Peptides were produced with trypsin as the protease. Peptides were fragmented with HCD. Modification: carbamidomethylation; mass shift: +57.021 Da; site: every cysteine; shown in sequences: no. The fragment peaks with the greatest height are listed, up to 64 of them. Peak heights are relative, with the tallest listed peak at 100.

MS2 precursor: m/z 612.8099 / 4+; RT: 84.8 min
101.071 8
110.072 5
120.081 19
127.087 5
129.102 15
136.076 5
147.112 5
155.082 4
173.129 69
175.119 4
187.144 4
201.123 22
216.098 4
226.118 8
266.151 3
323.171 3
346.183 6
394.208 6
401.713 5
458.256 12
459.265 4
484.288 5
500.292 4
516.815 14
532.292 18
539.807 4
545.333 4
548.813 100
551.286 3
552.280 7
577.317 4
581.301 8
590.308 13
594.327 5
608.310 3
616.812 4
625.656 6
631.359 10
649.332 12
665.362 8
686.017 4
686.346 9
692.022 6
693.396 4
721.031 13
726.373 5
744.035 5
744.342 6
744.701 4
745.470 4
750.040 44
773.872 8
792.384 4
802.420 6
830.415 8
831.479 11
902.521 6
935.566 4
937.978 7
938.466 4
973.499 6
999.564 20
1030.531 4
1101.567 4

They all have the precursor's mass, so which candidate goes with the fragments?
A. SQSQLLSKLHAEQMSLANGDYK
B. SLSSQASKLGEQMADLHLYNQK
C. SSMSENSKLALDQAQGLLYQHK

B, i.e. SLSSQASKLGEQMADLHLYNQK. Totals of matched b and y ions: 2 for A, 20 for B and 1 for C.

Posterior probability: 99%
Ions assigned:
147.112,y1 +K
552.280,y4 +YNQ
665.362,y5 +L
802.420,y6 +H
401.713,y6 2+
458.256,y7 2+ +L
1030.531,y8 +D
1101.567,y9 +A
551.286,y9 2+
616.812,y10 2+ +M
773.872,y13 2+ +GEQ
830.415,y14 2+ +L
937.978,y16 2+ +SK
625.656,y16 3+
973.499,y17 2+ +A
649.332,y17 3+
692.022,y18 3+ +Q
721.031,y19 3+ +S
750.040,y20 3+ +S
201.123,b2 +SL
129.102,y1-H2O
173.129,a2
608.310,parent-H2O 4+
216.098,int. SQ
101.071,immonium Q
110.072,immonium H
136.076,immonium Y
Likely interfering peptide: AGPPASIVPLM(ox)R, charge 2, m/z 612.84; its peaks: y1 175.119, b3 226.118, b4 323.171, b5 394.208, y4 532.292, b7 594.327, y5 631.359, b8 693.396, y7 831.479, y9 999.564